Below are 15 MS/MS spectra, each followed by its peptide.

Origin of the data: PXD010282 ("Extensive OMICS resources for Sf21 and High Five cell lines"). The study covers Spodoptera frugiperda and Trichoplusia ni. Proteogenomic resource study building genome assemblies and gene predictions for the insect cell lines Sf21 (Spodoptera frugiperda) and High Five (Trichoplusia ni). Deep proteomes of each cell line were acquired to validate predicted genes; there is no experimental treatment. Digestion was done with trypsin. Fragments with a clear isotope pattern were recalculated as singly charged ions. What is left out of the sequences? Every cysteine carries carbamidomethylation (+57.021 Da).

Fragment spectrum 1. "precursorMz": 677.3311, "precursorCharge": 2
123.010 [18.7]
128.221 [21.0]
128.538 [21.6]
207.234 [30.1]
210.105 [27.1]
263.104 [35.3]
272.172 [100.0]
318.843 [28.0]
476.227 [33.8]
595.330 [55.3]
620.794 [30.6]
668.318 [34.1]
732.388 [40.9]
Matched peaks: 272.172 is y2+ | 595.330 is y5+ | 732.388 is y6+ | 668.318 is precursor-H2O++ | 620.794 is y10++
Assignment: ITDYEHSHVPR
Reliability: 0.90
Lower-ranked matches: none found
Molecular formula: C59H88N18O19

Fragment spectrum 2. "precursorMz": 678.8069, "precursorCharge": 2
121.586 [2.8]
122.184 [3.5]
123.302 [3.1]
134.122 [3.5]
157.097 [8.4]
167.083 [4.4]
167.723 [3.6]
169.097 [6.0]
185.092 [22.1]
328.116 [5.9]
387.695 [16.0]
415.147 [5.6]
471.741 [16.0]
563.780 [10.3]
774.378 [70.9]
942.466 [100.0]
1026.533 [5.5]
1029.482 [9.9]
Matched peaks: 942.466 is y9+ | 774.378 is y7+ | 185.092 is int PS | 387.695 is y7++ | 471.741 is y9++ | 563.780 is y11++ | 1029.482 is y10+ | 157.097 is int PS-CO | 169.097 is int PA | 328.116 is b3+ | 415.147 is b4+ | 167.083 is int PS-H2O
Assignment: DDPSPAPWESGAK
Reliability: 0.90
Lower-ranked matches: none found
Molecular formula: C59H85N15O22

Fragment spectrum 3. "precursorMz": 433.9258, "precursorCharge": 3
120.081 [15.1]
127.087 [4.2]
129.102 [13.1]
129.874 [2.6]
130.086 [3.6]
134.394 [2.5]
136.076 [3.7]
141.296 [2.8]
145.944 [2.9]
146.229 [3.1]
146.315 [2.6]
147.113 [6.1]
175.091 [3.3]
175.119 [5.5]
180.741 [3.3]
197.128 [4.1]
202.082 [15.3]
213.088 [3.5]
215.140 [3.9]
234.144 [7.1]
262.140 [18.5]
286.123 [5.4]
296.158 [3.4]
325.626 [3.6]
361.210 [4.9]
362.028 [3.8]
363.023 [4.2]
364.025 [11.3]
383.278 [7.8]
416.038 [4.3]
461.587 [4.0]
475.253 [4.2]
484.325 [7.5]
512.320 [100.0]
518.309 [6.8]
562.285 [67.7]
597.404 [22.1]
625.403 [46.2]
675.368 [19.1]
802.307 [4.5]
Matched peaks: 512.320 is b4+ | 562.285 is y5+ | 625.403 is b5+ | 675.368 is y6+ | 262.140 is y2+ | 202.082 is int SN | 129.102 is y1-H2O+ | 383.278 is b3+ | 484.325 is a4+ | 147.113 is y1+ | 361.210 is y3+ | 475.253 is y4+ | 127.087 is b2-NH3++ | 130.086 is y1-NH3+
Assignment: RILEIISNVDK
Reliability: 0.99
Lower-ranked matches: none found
Molecular formula: C57H102N16O18

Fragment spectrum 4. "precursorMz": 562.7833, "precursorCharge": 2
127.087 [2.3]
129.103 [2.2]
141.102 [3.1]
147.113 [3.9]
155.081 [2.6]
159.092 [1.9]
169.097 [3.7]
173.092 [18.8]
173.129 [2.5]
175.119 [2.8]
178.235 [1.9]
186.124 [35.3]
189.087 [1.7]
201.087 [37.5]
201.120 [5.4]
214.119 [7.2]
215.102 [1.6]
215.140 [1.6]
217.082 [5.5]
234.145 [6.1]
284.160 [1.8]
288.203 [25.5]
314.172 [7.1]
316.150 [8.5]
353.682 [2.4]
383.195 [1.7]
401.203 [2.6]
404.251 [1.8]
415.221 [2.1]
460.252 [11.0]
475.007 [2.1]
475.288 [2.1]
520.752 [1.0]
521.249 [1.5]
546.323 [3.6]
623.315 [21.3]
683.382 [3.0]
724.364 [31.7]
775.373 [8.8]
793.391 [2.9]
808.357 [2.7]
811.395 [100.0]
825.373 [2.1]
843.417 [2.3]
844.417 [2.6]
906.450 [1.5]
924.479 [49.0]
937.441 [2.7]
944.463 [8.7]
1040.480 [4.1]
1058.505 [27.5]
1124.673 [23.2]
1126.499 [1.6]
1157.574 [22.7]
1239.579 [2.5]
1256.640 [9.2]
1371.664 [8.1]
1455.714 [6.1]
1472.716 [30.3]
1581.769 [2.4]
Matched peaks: 811.395 is y7+ | 924.479 is y8+ | 201.087 is b2+ | 724.364 is y6+ | 288.203 is y2+ | 623.315 is y5+ | 173.092 is a2+ | 460.252 is y4+ | 314.172 is b3+ | 793.391 is y7-H2O+ | 175.119 is y1+ | 401.203 is b4+ | 353.682 is y6-H2O++ | 189.087 is int ST | 383.195 is b4-H2O+
Assignment: AEISTYGDIR
Reliability: 0.99
Lower-ranked matches: none found
Molecular formula: C48H77N13O18

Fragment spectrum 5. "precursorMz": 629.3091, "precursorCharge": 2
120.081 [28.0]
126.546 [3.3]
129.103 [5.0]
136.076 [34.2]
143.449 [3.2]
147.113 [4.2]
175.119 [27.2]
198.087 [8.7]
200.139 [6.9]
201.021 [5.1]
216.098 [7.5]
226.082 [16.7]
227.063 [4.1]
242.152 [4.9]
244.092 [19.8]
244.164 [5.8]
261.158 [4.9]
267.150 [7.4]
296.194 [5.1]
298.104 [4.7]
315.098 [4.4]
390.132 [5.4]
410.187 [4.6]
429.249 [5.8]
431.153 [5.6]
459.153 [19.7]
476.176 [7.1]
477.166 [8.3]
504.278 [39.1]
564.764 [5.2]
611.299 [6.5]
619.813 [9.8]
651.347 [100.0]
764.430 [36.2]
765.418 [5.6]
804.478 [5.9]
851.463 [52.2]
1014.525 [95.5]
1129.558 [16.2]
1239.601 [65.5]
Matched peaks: 651.347 is y5+ | 1014.525 is y8+ | 851.463 is y7+ | 504.278 is y4+ | 764.430 is y6+ | 136.076 is immonium Y | 120.081 is immonium F | 175.119 is y1+ | 244.092 is b2+ | 226.082 is b2-H2O+ | 1129.558 is y9+ | 477.166 is b4-NH3+ | 216.098 is a2+ | 476.176 is b4-H2O+ | 390.132 is b3-NH3+ | 261.158 is int LF
Assignment: QDYSLFTIDR
Reliability: 0.99
Lower-ranked matches: none found
Molecular formula: C56H84N14O19

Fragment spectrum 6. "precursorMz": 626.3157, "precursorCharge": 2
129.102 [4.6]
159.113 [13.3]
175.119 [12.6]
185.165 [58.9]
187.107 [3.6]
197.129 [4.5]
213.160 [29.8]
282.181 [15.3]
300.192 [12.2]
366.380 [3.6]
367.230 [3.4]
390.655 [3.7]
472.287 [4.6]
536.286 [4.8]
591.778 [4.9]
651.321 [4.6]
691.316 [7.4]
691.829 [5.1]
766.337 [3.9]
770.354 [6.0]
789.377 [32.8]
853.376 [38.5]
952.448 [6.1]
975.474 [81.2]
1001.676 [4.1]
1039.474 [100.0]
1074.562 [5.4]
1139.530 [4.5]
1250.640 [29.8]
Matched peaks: 1039.474 is y9+ | 975.474 is y9-CH4SO+ | 185.165 is a2+ | 853.376 is y7+ | 789.377 is y7-CH4SO+ | 213.160 is b2+ | 282.181 is b3-H2O+ | 159.113 is int VS-CO | 175.119 is y1+ | 300.192 is b3+ | 952.448 is y8+ | 536.286 is y4+ | 472.287 is y4-CH4SO+ | 766.337 is y6+ | 187.107 is int VS
Assignment: IVSVSDDLTM(+15.99)R
Reliability: 0.99
Lower-ranked matches: none found
Molecular formula: C51H90N14O20S

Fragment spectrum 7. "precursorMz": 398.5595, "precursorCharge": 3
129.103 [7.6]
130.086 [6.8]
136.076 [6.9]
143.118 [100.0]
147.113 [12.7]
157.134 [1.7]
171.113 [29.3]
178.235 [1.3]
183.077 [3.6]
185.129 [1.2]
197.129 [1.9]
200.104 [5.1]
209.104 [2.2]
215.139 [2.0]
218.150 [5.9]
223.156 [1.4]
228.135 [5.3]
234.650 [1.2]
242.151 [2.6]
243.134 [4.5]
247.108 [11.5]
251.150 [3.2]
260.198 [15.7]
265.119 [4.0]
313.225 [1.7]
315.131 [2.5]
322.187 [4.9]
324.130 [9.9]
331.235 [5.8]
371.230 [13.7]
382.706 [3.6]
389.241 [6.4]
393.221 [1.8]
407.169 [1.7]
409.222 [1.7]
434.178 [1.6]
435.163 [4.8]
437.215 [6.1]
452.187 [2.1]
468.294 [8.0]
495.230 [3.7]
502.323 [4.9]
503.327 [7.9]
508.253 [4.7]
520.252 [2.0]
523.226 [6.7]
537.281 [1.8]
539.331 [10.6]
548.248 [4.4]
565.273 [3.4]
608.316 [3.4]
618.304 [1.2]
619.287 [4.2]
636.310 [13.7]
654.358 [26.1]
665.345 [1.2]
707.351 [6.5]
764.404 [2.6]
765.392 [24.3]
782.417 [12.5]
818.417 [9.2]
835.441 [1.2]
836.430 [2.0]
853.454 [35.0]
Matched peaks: 143.118 is a2+ | 853.454 is y8+ | 171.113 is b2+ | 654.358 is y6+ | 765.392 is y7-NH3+ | 147.113 is y1+ | 782.417 is y7+ | 539.331 is y5+ | 324.130 is int DAH | 468.294 is y4+ | 129.103 is y1-H2O+ | 130.086 is y1-NH3+ | 437.215 is int DAHL | 218.150 is y2+ | 331.235 is y3+ | 228.135 is b3+ | 200.104 is int AQ | 322.187 is int AHL | 382.706 is y7-H2O++ | 251.150 is int HL | 242.151 is int GLA | 764.404 is y7-H2O+ | 315.131 is int AQD | 209.104 is int AH | 452.187 is int QDAH | 836.430 is y8-NH3+ | 157.134 is int LA-CO | 313.225 is y3-H2O+ | 223.156 is int HL-CO | 234.650 is y4++ | 835.441 is y8-H2O+ | 185.129 is int LA
Assignment: GLGLAQDAHLAK
Reliability: 0.99
Lower-ranked matches: none found
Molecular formula: C52H88N16O16

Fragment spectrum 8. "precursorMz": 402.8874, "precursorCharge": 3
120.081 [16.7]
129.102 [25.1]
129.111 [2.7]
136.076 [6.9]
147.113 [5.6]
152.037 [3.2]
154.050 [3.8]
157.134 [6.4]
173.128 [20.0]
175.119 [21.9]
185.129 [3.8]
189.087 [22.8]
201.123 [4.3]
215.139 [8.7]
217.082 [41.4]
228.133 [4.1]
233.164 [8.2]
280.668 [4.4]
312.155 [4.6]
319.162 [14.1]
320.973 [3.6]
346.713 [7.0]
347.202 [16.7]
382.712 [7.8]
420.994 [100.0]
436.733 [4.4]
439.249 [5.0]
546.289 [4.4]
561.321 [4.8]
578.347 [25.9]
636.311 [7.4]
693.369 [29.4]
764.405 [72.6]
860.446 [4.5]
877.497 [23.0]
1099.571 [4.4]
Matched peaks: 764.405 is y6+ | 217.082 is int SE | 693.369 is y5+ | 578.347 is y4+ | 129.102 is y1-H2O+ | 877.497 is y7+ | 189.087 is int SE-CO | 173.128 is a2+ | 120.081 is immonium F | 382.712 is y6++ | 157.134 is int LA-CO | 147.113 is y1+ | 439.249 is y7++ | 561.321 is y4-NH3+ | 312.155 is b3-H2O+ | 201.123 is b2+ | 185.129 is int LA
Assignment: LSELADQFRK
Reliability: 0.99
Lower-ranked matches: none found
Molecular formula: C53H87N15O17

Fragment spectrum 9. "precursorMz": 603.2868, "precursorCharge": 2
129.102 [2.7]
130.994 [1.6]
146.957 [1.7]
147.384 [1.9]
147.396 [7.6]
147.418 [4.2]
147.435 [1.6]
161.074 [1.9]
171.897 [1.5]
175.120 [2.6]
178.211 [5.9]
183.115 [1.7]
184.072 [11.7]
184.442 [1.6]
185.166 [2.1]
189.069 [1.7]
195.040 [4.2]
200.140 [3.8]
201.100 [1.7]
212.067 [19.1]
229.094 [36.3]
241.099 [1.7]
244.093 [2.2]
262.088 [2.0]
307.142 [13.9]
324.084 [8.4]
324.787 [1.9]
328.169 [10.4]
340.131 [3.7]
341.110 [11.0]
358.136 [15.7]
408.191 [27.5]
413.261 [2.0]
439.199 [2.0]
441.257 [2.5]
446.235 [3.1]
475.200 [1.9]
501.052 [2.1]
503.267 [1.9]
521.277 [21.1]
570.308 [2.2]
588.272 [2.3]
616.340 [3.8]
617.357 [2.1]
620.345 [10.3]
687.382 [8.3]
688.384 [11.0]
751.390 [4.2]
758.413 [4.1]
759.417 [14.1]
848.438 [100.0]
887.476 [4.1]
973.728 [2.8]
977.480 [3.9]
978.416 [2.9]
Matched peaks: 848.438 is y7+ | 229.094 is b2+ | 408.191 is y3+ | 521.277 is y4+ | 212.067 is b2-NH3+ | 358.136 is b3+ | 307.142 is y2+ | 341.110 is b3-NH3+ | 328.169 is int PMV | 620.345 is y5+ | 751.390 is y6+ | 977.480 is y8+ | 129.102 is y1-H2O+ | 244.093 is int NE | 262.088 is int TC | 503.267 is y4-H2O+ | 201.100 is a2+
Assignment: NNEPMVITCK
Reliability: 0.99
Lower-ranked matches: none found
Molecular formula: C49H84N14O17S2

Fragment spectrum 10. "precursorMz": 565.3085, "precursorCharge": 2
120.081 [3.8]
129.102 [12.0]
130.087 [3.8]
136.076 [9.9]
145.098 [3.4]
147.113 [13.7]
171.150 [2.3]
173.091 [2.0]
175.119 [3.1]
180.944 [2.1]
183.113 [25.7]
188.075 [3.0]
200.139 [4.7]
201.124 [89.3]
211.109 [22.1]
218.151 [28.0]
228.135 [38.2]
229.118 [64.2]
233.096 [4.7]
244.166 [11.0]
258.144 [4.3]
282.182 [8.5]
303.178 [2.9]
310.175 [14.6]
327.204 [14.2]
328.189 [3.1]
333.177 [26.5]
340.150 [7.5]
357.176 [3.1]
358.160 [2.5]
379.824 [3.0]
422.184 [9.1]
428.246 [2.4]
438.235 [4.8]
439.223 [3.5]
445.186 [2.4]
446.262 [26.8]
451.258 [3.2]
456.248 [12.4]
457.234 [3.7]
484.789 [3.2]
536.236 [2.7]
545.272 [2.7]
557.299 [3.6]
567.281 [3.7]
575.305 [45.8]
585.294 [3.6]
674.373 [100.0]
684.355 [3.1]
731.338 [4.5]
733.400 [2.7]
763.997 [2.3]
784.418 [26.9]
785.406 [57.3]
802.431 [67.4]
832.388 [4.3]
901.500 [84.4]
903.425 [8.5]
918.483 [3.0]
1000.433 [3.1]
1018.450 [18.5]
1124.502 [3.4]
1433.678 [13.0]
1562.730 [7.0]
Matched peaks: 674.373 is y6+ | 201.124 is a2+ | 901.500 is y8+ | 802.431 is y7+ | 229.118 is b2+ | 785.406 is y7-NH3+ | 575.305 is y5+ | 228.135 is int VQ | 218.151 is y2+ | 784.418 is y7-H2O+ | 446.262 is y4+ | 333.177 is y3+ | 211.109 is b2-H2O+ | 310.175 is b3-H2O+ | 327.204 is int VVQ | 147.113 is y1+ | 456.248 is b4+ | 129.102 is y1-H2O+ | 340.150 is int EID-H2O | 438.235 is b4-H2O+ | 200.139 is y2-H2O+ | 130.087 is y1-NH3+ | 557.299 is y5-H2O+ | 439.223 is b4-NH3+ | 451.258 is y8++ | 328.189 is b3+ | 684.355 is b6+ | 357.176 is int QVE | 358.160 is int EID
Assignment: EVVQVEIDAK
Reliability: 0.99
Lower-ranked matches: none found
Molecular formula: C49H84N12O18

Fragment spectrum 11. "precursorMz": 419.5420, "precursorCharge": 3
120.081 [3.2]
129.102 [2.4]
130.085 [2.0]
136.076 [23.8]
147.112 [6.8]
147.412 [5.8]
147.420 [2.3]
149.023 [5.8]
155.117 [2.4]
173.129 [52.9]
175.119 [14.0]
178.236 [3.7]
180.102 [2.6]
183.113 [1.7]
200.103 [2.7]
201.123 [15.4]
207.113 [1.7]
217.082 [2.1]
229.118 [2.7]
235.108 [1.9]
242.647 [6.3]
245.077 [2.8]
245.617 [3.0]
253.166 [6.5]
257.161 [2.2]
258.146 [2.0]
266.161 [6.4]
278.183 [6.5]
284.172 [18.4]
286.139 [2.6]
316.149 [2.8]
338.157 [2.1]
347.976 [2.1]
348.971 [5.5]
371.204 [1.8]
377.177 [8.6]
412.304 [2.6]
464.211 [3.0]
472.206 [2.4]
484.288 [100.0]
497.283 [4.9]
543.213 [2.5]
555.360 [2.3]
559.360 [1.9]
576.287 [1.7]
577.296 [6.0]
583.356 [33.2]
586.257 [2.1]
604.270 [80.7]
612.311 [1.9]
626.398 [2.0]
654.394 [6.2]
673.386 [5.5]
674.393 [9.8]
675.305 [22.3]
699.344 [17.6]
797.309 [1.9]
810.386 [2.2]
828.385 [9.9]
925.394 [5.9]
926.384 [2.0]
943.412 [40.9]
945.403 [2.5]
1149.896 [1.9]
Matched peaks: 173.129 is a2+ | 943.412 is y8+ | 284.172 is y2+ | 699.344 is y6+ | 201.123 is b2+ | 828.385 is y7+ | 147.112 is y1+ | 266.161 is y2-H2O+ | 925.394 is y8-H2O+ | 497.283 is y4+ | 316.149 is int SLD | 472.206 is y8++ | 129.102 is y1-H2O+ | 130.085 is y1-NH3+ | 926.384 is y8-NH3+ | 612.311 is y5+ | 183.113 is b2-H2O+
Assignment: LSLDESDNVHK
Reliability: 0.99
Lower-ranked matches: none found
Molecular formula: C52H85N15O21

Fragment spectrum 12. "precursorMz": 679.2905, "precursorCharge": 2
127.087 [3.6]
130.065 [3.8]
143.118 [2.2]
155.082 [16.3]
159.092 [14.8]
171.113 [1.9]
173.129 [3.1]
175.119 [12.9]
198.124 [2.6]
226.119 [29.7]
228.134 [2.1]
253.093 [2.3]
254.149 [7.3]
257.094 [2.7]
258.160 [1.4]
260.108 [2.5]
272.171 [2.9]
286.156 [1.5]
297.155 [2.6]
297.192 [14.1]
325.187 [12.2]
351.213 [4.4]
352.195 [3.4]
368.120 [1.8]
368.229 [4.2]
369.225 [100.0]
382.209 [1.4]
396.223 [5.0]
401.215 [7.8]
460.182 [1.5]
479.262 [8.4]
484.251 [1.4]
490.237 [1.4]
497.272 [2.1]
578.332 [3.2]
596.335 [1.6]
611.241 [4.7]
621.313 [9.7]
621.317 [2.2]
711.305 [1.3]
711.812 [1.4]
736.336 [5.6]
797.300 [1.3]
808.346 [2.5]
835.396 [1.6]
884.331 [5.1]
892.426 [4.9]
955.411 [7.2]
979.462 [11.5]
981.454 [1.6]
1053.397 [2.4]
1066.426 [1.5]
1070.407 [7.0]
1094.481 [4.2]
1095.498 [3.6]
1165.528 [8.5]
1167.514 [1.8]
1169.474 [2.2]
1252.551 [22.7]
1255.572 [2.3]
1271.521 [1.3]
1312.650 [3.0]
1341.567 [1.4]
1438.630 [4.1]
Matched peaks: 175.119 is y1+ | 401.215 is y3+ | 955.411 is y7+ | 257.094 is b2-H2O+ | 808.346 is y6+ | 286.156 is y2-H2O+
Assignment: (+42.01)-TMQFEYDPER
Reliability: 0.90
Lower-ranked matches: none found
Molecular formula: C59H84N14O21S

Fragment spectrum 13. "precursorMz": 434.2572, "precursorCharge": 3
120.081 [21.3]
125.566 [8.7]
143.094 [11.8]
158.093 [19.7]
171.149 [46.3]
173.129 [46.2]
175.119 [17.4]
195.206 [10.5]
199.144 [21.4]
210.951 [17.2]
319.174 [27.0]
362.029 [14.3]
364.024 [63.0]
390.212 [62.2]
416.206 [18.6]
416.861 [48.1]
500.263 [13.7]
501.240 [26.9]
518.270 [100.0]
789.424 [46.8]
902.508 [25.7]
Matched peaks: 518.270 is y5+ | 390.212 is y4+ | 789.424 is y8+ | 171.149 is a2+ | 319.174 is y3+ | 501.240 is y5-NH3+ | 902.508 is y9+ | 199.144 is b2+ | 158.093 is y1-NH3+ | 175.119 is y1+ | 500.263 is y5-H2O+
Assignment: VVSILSALQAGSR
Reliability: 0.99
Lower-ranked matches: none found
Molecular formula: C56H101N17O18

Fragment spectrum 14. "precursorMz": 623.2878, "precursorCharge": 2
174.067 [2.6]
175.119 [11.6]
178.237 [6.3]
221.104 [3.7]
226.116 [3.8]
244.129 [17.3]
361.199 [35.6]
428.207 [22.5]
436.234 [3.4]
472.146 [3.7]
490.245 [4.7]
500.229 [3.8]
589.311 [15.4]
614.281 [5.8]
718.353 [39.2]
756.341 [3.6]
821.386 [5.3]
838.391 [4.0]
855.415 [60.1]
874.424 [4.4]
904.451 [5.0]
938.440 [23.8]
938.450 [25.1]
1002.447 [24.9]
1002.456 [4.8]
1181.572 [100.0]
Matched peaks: 855.415 is y6+ | 718.353 is y5+ | 361.199 is y2+ | 938.450 is y7-CH4SO+ | 1002.447 is y7+ | 428.207 is y6++ | 244.129 is b3+ | 589.311 is y4+ | 175.119 is y1+ | 614.281 is precursor-H2O++ | 821.386 is b8-CH4SO+ | 490.245 is y3+ | 838.391 is y6-NH3+ | 226.116 is b3-H2O+ | 756.341 is b7+
Assignment: SGVM(+15.99)HEVEWR
Reliability: 0.99
Lower-ranked matches: none found
Molecular formula: C53H80N16O17S

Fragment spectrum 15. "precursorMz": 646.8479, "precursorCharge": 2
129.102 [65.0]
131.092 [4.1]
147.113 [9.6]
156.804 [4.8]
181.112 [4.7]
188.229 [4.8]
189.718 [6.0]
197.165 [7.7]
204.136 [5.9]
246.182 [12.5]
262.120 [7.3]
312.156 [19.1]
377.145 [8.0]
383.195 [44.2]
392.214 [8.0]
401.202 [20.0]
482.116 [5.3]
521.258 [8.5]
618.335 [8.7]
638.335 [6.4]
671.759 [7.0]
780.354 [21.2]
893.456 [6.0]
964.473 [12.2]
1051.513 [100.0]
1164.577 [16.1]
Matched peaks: 1051.513 is y10+ | 129.102 is y1-H2O+ | 780.354 is y7+ | 1164.577 is y11+ | 964.473 is y9+ | 147.113 is y1+ | 521.258 is y5+ | 392.214 is y4+ | 638.335 is precursor-NH3++ | 893.456 is y8+ | 204.136 is y2+
Assignment: KISALCVESTGK
Reliability: 0.99
Lower-ranked matches: none found
Molecular formula: C54H97N15O19S